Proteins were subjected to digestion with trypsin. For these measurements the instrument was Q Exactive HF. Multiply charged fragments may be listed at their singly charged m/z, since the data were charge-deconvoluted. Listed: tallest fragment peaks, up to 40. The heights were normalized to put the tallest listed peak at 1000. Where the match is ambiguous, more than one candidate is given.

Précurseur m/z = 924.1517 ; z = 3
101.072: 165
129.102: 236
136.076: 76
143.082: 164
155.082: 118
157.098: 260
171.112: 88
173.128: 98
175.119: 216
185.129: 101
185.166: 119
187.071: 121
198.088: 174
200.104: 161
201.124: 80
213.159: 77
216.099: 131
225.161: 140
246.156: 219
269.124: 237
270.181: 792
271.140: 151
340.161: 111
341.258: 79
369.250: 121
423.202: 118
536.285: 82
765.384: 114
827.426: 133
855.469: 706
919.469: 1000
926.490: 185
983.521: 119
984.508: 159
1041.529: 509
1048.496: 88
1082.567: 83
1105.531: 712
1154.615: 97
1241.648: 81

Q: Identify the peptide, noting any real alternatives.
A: GVLVNSGEAVGVIAAQSIGEPGTQLTM(+15.99)R
Match confidence: very high

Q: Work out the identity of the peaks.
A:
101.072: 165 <immonium Q>
129.102: 236 <a2>
136.076: 76 <?>
143.082: 164 <int(AA)>
155.082: 118 <int(PG)>
157.098: 260 <b2>
171.112: 88 <int(AV)>
173.128: 98 <int(SI-CO)>
175.119: 216 <y1>
185.129: 101 <int(IA)>
185.166: 119 <int(VL-CO)>
187.071: 121 <int(GE)>
198.088: 174 <int(QS-H2O)>
200.104: 161 <int(AQ)>
201.124: 80 <int(SI)>
213.159: 77 <int(VL)>
216.099: 131 <int(QS)>
225.161: 140 <?>
246.156: 219 <?>
269.124: 237 <?>
270.181: 792 <b3>
271.140: 151 <int(AAQ)>
340.161: 111 <?>
341.258: 79 <a4>
369.250: 121 <b4>
423.202: 118 <y3>
536.285: 82 <y4>
765.384: 114 <y6>
827.426: 133 <b9>
855.469: 706 <y8-CH4SO>
919.469: 1000 <y8>
926.490: 185 <b10>
983.521: 119 <b11>
984.508: 159 <y9-CH4SO>
1041.529: 509 <y10-CH4SO>
1048.496: 88 <y9>
1082.567: 83 <b12>
1105.531: 712 <y10>
1154.615: 97 <y11-CH4SO>
1241.648: 81 <y12-CH4SO>

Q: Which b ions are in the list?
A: b2, b3, b4, b9, b10, b11 and b12.